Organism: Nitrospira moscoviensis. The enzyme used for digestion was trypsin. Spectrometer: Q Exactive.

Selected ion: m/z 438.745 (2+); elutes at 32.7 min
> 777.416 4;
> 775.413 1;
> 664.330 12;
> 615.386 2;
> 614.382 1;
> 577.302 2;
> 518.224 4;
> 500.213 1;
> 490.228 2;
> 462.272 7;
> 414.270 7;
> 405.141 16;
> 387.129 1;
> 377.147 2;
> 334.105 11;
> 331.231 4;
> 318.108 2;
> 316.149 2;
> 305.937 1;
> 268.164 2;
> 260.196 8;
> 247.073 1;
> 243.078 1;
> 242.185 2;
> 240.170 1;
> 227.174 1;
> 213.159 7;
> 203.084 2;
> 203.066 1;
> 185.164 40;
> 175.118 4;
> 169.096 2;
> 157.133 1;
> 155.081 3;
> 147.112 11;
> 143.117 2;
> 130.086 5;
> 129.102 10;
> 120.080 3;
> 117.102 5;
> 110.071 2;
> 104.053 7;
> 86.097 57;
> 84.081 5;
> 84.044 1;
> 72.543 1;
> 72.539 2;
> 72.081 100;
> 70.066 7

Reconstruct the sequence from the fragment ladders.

Neutral precursor mass: 875.475 Da, from m/z 438.745 at charge 2+.

Beginning at water plus a proton (19.018), read the y ions from the C-terminus:
y1 147.112: +128.094 = K
y2 260.196: +113.084 = L/I
y3 331.231: +71.035 = A
y4 462.272: +131.041 = M
y5 577.302: +115.030 = D
y6 664.330: +87.028 = S
y7 777.416: +113.086 = L/I
From the last y ion to the whole peptide (MH+): 99.07 = V

VLSDMAIK is the matched peptide, and its calculated mass is 875.479 Da. The ladders do not distinguish L from I.

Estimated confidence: 0.99
Ion assignments: imm. V at 72.081, imm. K-NH3 at 84.081, imm. L/I at 86.097, imm. M at 104.053, y1-H2O at 129.102, y1-NH3 at 130.086, y1 at 147.112, a2 at 185.164, internal-SD at 203.066, internal-MA at 203.084, b2 at 213.159, y2-H2O at 242.185, internal-DM at 247.073, y2 at 260.196, internal-LSD at 316.149, internal-DMA at 318.108, y3 at 331.231, internal-SDM at 334.105, internal-SDMA at 405.141, y4 at 462.272, y5 at 577.302, y6 at 664.330, y7 at 777.416